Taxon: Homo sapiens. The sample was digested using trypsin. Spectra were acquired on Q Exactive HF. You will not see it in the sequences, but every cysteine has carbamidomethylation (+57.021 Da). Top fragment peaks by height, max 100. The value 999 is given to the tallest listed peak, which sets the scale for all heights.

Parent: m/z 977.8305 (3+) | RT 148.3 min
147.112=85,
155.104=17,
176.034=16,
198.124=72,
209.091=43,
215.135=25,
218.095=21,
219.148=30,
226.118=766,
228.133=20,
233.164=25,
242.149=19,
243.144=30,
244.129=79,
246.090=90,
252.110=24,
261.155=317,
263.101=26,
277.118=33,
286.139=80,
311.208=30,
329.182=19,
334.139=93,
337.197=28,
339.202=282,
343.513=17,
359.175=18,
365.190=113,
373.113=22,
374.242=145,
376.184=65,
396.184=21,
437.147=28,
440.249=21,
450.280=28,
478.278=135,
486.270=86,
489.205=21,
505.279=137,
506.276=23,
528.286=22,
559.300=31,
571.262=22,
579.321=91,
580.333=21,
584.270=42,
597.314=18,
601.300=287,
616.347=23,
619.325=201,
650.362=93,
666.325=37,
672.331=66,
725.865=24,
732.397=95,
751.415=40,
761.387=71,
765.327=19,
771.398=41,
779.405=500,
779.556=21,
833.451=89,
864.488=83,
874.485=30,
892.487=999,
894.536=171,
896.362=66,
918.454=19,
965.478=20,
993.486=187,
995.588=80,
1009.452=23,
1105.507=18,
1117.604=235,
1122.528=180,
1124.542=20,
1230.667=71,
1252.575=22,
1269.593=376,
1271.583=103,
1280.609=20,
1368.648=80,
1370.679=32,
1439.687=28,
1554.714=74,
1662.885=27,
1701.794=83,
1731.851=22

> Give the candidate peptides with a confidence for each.
* LGGHITAEIPQIFDAVFECTLNMINK, high, 99%

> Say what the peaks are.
{"147.112": "y1", "198.124": "PQ-CO internal", "218.095": "NM-CO internal", "226.118": "PQ internal", "228.133": "b3", "242.149": "QI internal", "243.144": "y2-H2O", "244.129": "y2-NH3", "246.090": "NM internal", "252.110": "GGH internal", "261.155": "y2", "263.101": "FD internal", "277.118": "FE internal", "286.139": "DAV internal", "329.182": "TLN internal", "334.139": "FDA internal", "337.197": "a4", "339.202": "IPQ internal", "359.175": "LNM internal", "365.190": "b4", "374.242": "y3", "376.184": "IFD internal", "437.147": "FEC internal", "450.280": "a5", "478.278": "b5", "486.270": "b10-H2O++", "505.279": "y4", "559.300": "b11++", "579.321": "b6", "601.300": "PQIFD internal", "619.325": "y5", "650.362": "b7", "672.331": "PQIFDA internal", "732.397": "y6", "761.387": "b8-H2O", "779.405": "b8", "833.451": "y7", "864.488": "a9", "874.485": "b9-H2O", "892.487": "b9", "993.486": "y8", "1105.507": "y9-NH3", "1117.604": "b11", "1122.528": "y9", "1230.667": "b12", "1252.575": "y10-NH3", "1269.593": "y10", "1368.648": "y11", "1439.687": "y12", "1554.714": "y13", "1662.885": "b16", "1701.794": "y14"}

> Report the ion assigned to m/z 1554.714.
The m/z 1554.714 peak is y13, meaning the last 13 residues (DAVFECTLNMINK), charge 1+.

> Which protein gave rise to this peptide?
Exportin-1 (XPO1, O14980), residues 811 to 836.